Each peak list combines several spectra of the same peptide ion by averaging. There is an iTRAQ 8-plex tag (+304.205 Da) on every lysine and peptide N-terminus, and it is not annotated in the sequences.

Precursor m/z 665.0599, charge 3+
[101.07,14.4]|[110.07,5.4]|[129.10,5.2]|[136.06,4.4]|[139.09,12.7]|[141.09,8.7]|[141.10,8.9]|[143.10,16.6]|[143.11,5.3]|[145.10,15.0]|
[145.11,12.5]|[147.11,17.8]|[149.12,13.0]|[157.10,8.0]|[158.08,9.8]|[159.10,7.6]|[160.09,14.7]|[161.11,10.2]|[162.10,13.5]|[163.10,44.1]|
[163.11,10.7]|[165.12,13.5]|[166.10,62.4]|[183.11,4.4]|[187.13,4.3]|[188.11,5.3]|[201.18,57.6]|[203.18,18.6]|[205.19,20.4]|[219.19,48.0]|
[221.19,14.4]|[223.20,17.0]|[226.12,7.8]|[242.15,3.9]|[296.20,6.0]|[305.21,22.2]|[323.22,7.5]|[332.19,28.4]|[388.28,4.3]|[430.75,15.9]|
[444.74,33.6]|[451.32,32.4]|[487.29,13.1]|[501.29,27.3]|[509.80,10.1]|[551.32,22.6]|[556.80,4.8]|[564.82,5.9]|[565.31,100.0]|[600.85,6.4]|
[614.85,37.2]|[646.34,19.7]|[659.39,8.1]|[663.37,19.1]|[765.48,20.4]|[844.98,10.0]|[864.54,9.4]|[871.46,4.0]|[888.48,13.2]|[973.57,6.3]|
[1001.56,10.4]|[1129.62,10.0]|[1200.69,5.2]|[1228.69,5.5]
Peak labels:
451.32: y1 +K
765.48: y4 +VTN
864.54: y5 +V
663.37: b3 +SRD
332.19: b3 2+
888.48: b5 +PQ
444.74: b5 2+
1001.56: b6 +L
501.29: b6 2+
1129.62: b7 +Q
565.31: b7 2+
1228.69: b8 +V
614.85: b8 2+
646.34: b3-NH3
871.46: b5-NH3
556.80: b7-NH3 2+
973.57: a6
1200.69: a8
659.39: p-NH3 3+
101.07: Imm-Q
305.21: tag ion
Peptide call: SRDPQLQVVTNK (99%)
Calculated mass: 1992.1577 Da | Bond coverage: 6 of 11 | Taxon: Escherichia coli | Stretches of unproven order: S1-D3, P4-Q5, V9-N11

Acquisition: Sample origin: Escherichia coli. Fragmentation type: HCD.